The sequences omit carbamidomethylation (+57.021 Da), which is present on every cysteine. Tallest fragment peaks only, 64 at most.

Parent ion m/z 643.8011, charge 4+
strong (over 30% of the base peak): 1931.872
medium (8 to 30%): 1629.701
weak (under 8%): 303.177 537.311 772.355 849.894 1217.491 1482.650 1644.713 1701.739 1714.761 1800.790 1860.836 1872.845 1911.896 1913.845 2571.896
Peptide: none found
Neutral mass: 2571.175 Da

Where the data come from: The analysed material came from Homo sapiens. The sample: strain: Caco-2; material: cells. The peptides come from proteins digested with trypsin. The mass spectrometer was Q Exactive. These are deconvoluted peaks, so an ion of higher charge, the precursor included, can appear at its 1+ m/z.